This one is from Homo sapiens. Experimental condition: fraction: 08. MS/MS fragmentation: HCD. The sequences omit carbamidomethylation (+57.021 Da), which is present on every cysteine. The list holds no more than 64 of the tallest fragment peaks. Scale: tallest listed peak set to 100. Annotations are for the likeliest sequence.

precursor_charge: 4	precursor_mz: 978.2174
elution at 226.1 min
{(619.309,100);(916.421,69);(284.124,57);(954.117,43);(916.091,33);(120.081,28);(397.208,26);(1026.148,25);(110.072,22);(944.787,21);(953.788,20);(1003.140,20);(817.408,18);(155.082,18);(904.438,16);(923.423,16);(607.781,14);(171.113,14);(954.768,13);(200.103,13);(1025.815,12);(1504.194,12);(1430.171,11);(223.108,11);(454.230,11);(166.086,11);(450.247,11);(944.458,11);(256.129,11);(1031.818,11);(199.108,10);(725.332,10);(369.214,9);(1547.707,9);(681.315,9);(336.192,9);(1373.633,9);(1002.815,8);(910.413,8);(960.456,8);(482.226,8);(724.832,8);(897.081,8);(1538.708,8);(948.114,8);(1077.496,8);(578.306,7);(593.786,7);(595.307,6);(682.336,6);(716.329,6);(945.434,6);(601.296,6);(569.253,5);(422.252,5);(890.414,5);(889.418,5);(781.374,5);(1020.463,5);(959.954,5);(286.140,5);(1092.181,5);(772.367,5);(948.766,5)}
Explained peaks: 166.09: y1, 223.11: y2, 336.19: y3, 619.31: y6, 817.41: y8, 904.44: y9, 960.46: y37++++, 200.10: b2, 450.25: b4, 578.31: b6, 923.42: b9, 1077.50: b11, 607.78: b12++, 681.32: b13++, 724.83: b14++, 781.37: b15++, 959.95: b19++, 897.08: b26+++, 1373.63: b27++, 916.09: b27+++, 1430.17: b28++, 953.79: b28+++, 1031.82: b30+++, 601.30: y6-H2O, 772.37: b15-H2O++, 1538.71: b30-NH3++, 422.25: a4, 155.08: int. PG, 171.11: int. GI, 199.11: int. PT, 256.13: int. TPG, 284.12: int. EPG, 286.14: int. SPT, 397.21: int. PGEL, 454.23: int. PGELG, 482.23: int. PTPGE, 595.31: int. PTPGEL, 110.07: Imm-H, 120.08: Imm-F, 725.33: b14++ iso1, 916.42: b27+++ iso1, 954.12: b28+++ iso1
Likeliest peptide: AQLHGASEEPGHFSLTNAASTHTTNEGIFSPTPGELGF (0.99)
Mods: none | Elemental formula: C171H253N47O59 | Explained intensity: 77% | Bond coverage: 20 of 37 | Protein: Basement membrane-specific heparan sulfate proteoglycan core protein (HSPG2, P98160) | Location: 941-978 | Observed mass: 3908.840 Da